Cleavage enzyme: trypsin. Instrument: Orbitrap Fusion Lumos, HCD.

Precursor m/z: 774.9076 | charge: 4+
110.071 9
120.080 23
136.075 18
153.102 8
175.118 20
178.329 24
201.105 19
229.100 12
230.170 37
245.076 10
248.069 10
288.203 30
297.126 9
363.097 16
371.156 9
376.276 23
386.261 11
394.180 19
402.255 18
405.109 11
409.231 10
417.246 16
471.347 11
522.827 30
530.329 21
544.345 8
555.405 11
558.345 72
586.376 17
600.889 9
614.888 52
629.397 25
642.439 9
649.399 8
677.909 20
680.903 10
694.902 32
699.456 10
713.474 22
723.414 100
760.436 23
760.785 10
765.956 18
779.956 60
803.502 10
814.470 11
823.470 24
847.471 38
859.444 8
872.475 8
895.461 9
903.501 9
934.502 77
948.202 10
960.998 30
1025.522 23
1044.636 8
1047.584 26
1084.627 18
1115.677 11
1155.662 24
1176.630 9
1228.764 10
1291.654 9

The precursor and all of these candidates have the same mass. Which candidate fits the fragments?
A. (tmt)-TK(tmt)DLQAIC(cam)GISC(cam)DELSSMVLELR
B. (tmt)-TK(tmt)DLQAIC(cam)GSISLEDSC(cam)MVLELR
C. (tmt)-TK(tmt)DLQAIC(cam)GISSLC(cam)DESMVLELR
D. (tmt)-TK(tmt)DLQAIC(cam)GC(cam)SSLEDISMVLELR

Candidate A. How many b and y ions match? 25 for A, 17 for B, 19 for C and 17 for D.

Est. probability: 0.99
Interpreted peaks: {"175.118": "y1+", "230.170": "whole tag", "245.076": "int(DE)", "248.069": "int(SC(cam))", "288.203": "y2+", "363.097": "int(SC(cam)D)", "402.255": "b3++", "405.109": "int(C(cam)DE)", "417.246": "y3+", "522.827": "b5++", "530.329": "y4+", "558.345": "b6++", "586.376": "int(K(tmt)DL)", "614.888": "b7++", "629.397": "y5+", "694.902": "b8++", "723.414": "b9++", "760.436": "y6+", "779.956": "b10++", "803.502": "b3+", "814.470": "b11-H2O++", "823.470": "b11++", "847.471": "y7+", "934.502": "y8+", "960.998": "b13++", "1025.522": "b14++", "1044.636": "b5+", "1047.584": "y9+", "1115.677": "b6+", "1176.630": "y10+", "1228.764": "b7+", "1291.654": "y11+"}